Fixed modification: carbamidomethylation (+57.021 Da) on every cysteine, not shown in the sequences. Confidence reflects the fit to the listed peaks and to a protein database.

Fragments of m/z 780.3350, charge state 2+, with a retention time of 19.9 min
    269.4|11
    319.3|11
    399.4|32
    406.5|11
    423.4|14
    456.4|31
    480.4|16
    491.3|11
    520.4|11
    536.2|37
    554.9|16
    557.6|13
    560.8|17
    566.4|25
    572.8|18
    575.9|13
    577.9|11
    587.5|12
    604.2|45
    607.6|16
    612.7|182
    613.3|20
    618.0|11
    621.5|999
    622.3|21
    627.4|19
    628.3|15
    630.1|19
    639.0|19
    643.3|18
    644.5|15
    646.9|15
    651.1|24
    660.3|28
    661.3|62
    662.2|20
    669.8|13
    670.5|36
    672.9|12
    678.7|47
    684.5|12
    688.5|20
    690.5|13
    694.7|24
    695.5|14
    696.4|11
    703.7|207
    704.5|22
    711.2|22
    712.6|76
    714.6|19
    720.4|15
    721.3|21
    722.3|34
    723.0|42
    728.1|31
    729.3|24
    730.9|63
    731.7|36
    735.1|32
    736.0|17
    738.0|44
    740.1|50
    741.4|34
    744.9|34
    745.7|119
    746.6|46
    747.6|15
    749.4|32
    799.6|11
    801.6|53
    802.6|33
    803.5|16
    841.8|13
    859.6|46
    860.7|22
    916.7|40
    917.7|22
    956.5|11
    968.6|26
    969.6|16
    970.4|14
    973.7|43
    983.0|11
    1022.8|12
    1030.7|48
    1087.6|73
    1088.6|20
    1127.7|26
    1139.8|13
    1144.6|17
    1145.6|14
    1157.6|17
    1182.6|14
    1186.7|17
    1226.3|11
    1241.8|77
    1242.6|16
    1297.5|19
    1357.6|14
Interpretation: FGNPGGGGGGGGGGGNNNR 0.99
Formula: C60H90N26O24; Error: -4.3 ppm; Explained intensity: 51%; Observed mass: 1558.655 Da
Interpreted peaks: b4-NH3 at 399.4; b5-NH3 at 456.4; y16-H2O^2+ at 612.7; y16^2+ at 621.5; y7-H2O at 670.5; y17^2+ at 678.7; b10-NH3 at 741.4; y8 at 745.7; y8 13C at 746.6; y10 at 859.6; y10 13C at 860.7; y11 at 916.7; y11 13C at 917.7; b14-H2O at 968.6; y12 at 973.7; y13 at 1030.7; y14 at 1087.6; y14 13C at 1088.6; y15-NH3 at 1127.7; y16 at 1241.8; y16 13C at 1242.6

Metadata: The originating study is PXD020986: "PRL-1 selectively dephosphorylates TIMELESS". The sample is from Drosophila melanogaster. The sample: strain: S2; material: cells, immunoprecipitated gel band. Digested with trypsin. Fragmentation by CID; spectra measured on LTQ Orbitrap Elite. Low-resolution MS/MS; allow 0.5 m/z on fragment masses.